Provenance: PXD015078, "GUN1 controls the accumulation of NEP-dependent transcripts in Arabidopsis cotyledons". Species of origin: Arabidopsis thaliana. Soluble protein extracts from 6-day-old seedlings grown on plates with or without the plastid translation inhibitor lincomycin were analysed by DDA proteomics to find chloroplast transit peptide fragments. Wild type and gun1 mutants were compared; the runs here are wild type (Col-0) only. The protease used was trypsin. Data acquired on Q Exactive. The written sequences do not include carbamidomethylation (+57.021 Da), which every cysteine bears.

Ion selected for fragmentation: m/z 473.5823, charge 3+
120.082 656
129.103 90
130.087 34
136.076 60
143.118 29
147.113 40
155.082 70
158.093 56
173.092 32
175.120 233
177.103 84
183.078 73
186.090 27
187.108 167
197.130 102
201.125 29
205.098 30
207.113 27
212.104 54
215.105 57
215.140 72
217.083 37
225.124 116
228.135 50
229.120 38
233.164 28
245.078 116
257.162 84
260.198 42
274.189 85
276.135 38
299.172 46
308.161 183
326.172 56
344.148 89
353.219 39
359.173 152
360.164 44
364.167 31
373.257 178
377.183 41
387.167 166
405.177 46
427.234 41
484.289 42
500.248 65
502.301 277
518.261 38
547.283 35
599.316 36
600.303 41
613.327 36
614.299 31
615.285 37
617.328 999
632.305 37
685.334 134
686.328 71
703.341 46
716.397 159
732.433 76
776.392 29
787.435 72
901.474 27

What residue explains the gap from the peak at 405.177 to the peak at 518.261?
A difference of 113.084 is observed; it matches leucine or isoleucine (L/I), residue mass 113.084.

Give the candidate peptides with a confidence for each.
EAGFLNAVDEVVR (99%)

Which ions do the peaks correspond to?
y(1) 175.120; y(2) 274.189; y(3) 373.257; y(4) 502.301; y(5) 617.328; y(6) 716.397; y(7) 787.435; y(8) 901.474; b(4) 405.177; b(5) 518.261; b(6) 632.305; b(7) 703.341; y(1)-17 158.093; y(2)-17 257.162; y(4)-18 484.289; y(5)-18 599.316; y(5)-17 600.303; b(2)-18 183.078; b(4)-18 387.167; b(5)-18 500.248; b(6)-18 614.299; b(6)-17 615.285; b(7)-18 685.334; a(2) 173.092; a(4) 377.183; int(GF-28) 177.103; int(NA) 186.090; int(VD-28) 187.108; int(EV-28) 201.125; int(GF) 205.098; int(VD) 215.105; int(DE-28) 217.083; int(LN) 228.135; int(EV) 229.120; int(DE) 245.078; int(AGF) 276.135; int(LNA) 299.172; int(VDE) 344.148; F immonium 120.082

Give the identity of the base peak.
Assignment for m/z 617.328: y(5), i.e. the last 5 residues (DEVVR), charge 1+.

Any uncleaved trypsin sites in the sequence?
None.